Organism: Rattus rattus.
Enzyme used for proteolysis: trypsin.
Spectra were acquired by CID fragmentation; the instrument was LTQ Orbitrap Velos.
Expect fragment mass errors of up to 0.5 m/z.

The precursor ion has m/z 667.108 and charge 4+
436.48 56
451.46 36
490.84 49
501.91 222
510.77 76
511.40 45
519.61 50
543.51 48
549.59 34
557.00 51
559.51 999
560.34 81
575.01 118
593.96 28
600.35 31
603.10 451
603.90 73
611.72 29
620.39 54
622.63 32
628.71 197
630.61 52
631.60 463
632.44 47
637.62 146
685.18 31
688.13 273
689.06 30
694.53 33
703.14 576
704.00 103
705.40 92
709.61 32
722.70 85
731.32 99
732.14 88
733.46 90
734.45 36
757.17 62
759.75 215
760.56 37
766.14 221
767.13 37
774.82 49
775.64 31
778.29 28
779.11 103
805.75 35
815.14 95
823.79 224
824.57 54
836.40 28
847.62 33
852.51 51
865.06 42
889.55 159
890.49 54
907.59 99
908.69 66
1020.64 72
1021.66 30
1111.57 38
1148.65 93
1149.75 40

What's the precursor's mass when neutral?
Take the m/z, subtract 1.00728, multiply what remains by 4, and you get 2664.403 Da.

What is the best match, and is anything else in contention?
[iTRAQ8plex]-EADISSIQILSSPPAHDSPQLR [99%]

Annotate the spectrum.
y5 at 600.35; y7 at 852.51; y10(2+) at 559.51; y11(2+) at 603.10; y13(2+) at 703.14; y14(2+) at 759.75; b3 at 620.39; b4 at 733.46; b8 at 1148.65; b8(2+) at 575.01; b9(2+) at 631.60; b10(2+) at 688.13; b11(2+) at 731.32; b6-H2O at 889.55; b11-H2O(2+) at 722.70; b12-H2O(2+) at 766.14; a4 at 705.40; b13(2+) or y15(2+) at 823.79; b6 or b15(2+) at 907.59; b4+i at 734.45; b6-H2O+i at 890.49; b8+i at 1149.75

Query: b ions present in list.
b3, b4, b8, b9, b10 and b11.

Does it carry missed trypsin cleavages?
Count: 0.